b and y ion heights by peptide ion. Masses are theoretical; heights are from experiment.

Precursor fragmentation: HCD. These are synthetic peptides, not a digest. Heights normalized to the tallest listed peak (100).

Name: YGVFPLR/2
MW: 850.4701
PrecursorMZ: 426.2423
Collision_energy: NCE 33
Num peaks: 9
175.119 33 y(1)+
221.092 46 b(2)+
266.666 3 y(4)++
288.203 4 y(2)+
320.160 6 b(3)+
385.256 64 y(3)+
532.324 77 y(4)+
631.393 31 y(5)+
688.414 100 y(6)+

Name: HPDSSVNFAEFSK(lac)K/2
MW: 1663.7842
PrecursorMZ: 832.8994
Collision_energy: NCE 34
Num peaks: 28
147.113 24 y(1)+
235.119 100 b(2)+
347.229 49 y(2)+
350.146 6 b(3)+
434.261 43 y(3)+
437.178 4 b(4)+
442.698 6 b(8)++
478.217 5 b(9)++
524.210 3 b(5)+
581.329 39 y(4)+
623.278 5 b(6)+
710.372 21 y(5)+
737.321 13 b(7)+
764.370 10 y(13)++
781.409 26 y(6)+
884.390 10 b(8)+
928.477 18 y(7)+
955.427 10 b(9)+
1042.520 32 y(8)+
1084.469 20 b(10)+
1141.589 9 y(9)+
1228.621 10 y(10)+
1231.538 9 b(11)+
1315.653 28 y(11)+
1318.570 12 b(12)+
1430.680 28 y(12)+
1518.686 5 b(13)+
1527.733 32 y(13)+

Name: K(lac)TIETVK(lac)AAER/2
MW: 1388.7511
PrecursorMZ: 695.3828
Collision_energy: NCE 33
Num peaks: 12
175.119 92 y(1)+
302.171 70 b(2)+
304.162 17 y(2)+
375.199 26 y(3)+
415.255 20 b(3)+
446.236 38 y(4)+
646.352 37 y(5)+
745.420 28 y(6)+
846.468 100 y(7)+
975.511 78 y(8)+
1088.595 58 y(9)+
1189.642 15 y(10)+

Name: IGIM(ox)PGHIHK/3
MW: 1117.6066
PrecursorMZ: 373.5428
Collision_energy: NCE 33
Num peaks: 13
147.113 22 y(1)+
171.113 88 b(2)+
284.172 53 y(2)+
284.197 2 b(3)+
296.172 3 y(5)++
344.698 20 y(6)++
397.256 16 y(3)+
418.216 9 y(7)++
534.315 12 y(4)+
591.336 19 y(5)+
688.389 100 y(6)+
722.365 2 b(7)+
835.424 10 y(7)+

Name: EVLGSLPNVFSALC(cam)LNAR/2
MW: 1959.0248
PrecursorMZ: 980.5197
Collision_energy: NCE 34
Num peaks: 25
175.119 4 y(1)+
229.118 10 b(2)+
246.156 2 y(2)+
342.202 3 b(3)+
360.199 3 y(3)+
399.224 2 b(4)+
473.283 3 y(4)+
486.256 4 b(5)+
599.340 1 b(6)+
633.314 6 y(5)+
681.353 2 y(12)++
737.895 1 y(13)++
746.398 6 y(6)+
817.435 5 y(7)+
904.467 15 y(8)+
909.504 1 b(9)+
1051.535 26 y(9)+
1150.604 8 y(10)+
1264.647 6 y(11)+
1361.699 100 y(12)+
1474.783 6 y(13)+
1561.816 4 y(14)+
1600.840 1 b(15)+
1618.837 6 y(15)+
1731.921 1 y(16)+

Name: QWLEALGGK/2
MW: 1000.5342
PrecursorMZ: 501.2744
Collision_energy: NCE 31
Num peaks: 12
147.113 79 y(1)+
204.134 19 y(2)+
261.156 86 y(3)+
315.145 4 b(2)+
344.205 15 y(7)++
374.240 54 y(4)+
445.277 90 y(5)+
557.272 17 b(4)+
574.320 75 y(6)+
687.404 100 y(7)+
855.436 15 b(8)+
873.483 10 y(8)+

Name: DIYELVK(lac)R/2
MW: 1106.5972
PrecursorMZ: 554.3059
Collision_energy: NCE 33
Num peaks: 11
175.119 100 y(1)+
229.118 28 b(2)+
375.235 20 y(2)+
392.182 7 b(3)+
440.250 3 y(6)++
474.303 38 y(3)+
521.224 7 b(4)+
587.388 74 y(4)+
634.308 2 b(5)+
716.430 65 y(5)+
879.493 98 y(6)+

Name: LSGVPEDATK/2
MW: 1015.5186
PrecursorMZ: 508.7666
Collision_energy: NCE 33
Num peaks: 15
147.113 5 y(1)+
201.123 16 b(2)+
248.160 3 y(2)+
258.145 14 b(3)+
319.198 7 y(3)+
330.664 6 y(6)++
357.213 2 b(4)+
380.198 1 y(7)++
408.709 1 y(8)++
434.225 10 y(4)+
563.267 3 y(5)+
660.320 100 y(6)+
759.388 3 y(7)+
816.410 20 y(8)+
903.442 26 y(9)+

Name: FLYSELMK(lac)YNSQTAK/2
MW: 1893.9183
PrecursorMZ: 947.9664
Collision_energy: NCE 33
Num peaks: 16
147.113 21 y(1)+
218.150 17 y(2)+
261.160 82 b(2)+
319.198 23 y(3)+
424.223 14 b(3)+
447.256 13 y(4)+
511.255 6 b(4)+
534.288 49 y(5)+
648.331 61 y(6)+
811.394 100 y(7)+
1011.511 88 y(8)+
1142.551 93 y(9)+
1255.635 73 y(10)+
1384.678 17 y(11)+
1471.710 45 y(12)+
1634.773 16 y(13)+

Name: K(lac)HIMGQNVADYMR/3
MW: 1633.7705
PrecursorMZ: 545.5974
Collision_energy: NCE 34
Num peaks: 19
175.119 15 y(1)+
306.159 5 y(2)+
320.168 2 b(5)++
328.147 1 y(5)++
338.182 26 b(2)+
384.197 4 b(6)++
441.219 6 b(7)++
451.266 29 b(3)+
469.223 45 y(3)+
490.753 3 b(8)++
582.307 20 b(4)+
584.250 42 y(4)+
639.328 10 b(5)+
655.287 100 y(5)+
754.355 10 y(6)+
767.387 26 b(6)+
868.398 8 y(7)+
881.430 38 b(7)+
980.498 1 b(8)+

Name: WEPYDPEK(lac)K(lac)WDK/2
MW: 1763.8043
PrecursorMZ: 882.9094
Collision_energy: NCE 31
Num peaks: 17
147.113 40 y(1)+
262.140 31 y(2)+
316.129 33 b(2)+
448.219 19 y(3)+
537.777 23 y(7)++
576.245 18 b(4)+
648.335 17 y(4)+
691.272 3 b(5)+
725.348 25 y(10)++
848.451 20 y(5)+
977.494 14 y(6)+
1074.547 100 y(7)+
1117.484 6 b(8)+
1189.573 22 y(8)+
1317.600 1 b(9)+
1352.637 11 y(9)+
1449.690 19 y(10)+

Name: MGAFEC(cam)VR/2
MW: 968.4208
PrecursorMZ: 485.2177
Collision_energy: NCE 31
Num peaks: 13
175.119 31 y(1)+
189.069 63 b(2)+
260.106 46 b(3)+
274.187 6 y(2)+
282.134 3 y(4)++
355.668 17 y(5)++
391.187 1 y(6)++
407.175 2 b(4)+
434.218 26 y(3)+
563.261 49 y(4)+
710.329 68 y(5)+
781.366 34 y(6)+
838.388 100 y(7)+

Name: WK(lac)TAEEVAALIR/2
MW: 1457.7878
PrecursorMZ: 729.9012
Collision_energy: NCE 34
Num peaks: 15
175.119 16 y(1)+
288.203 3 y(2)+
387.203 17 b(2)+
401.287 4 y(3)+
472.324 4 y(4)+
488.250 6 b(3)+
543.361 10 y(5)+
642.430 12 y(6)+
688.330 1 b(5)+
771.472 16 y(7)+
900.515 20 y(8)+
971.552 32 y(9)+
1058.515 2 b(9)+
1072.600 100 y(10)+
1272.716 15 y(11)+

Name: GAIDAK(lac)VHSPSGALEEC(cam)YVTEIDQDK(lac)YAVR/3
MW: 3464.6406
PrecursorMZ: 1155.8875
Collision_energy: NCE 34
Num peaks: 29
129.066 3 b(2)+
175.119 44 y(1)+
242.150 9 b(3)+
274.187 10 y(2)+
345.224 22 y(3)+
357.177 10 b(4)+
412.219 5 y(6)++
428.214 9 b(5)+
508.288 22 y(4)+
628.330 5 b(6)+
632.320 7 b(13)++
688.862 7 b(14)++
708.404 43 y(5)+
753.383 9 b(15)++
817.905 7 b(16)++
823.431 22 y(6)+
864.457 16 b(8)+
951.489 66 y(7)+
1066.516 89 y(8)+
1135.574 16 b(11)+
1179.600 64 y(9)+
1263.633 28 b(13)+
1308.643 42 y(10)+
1376.717 17 b(14)+
1409.691 100 y(11)+
1505.759 13 b(15)+
1508.759 38 y(12)+
1634.802 11 b(16)+
1671.822 15 y(13)+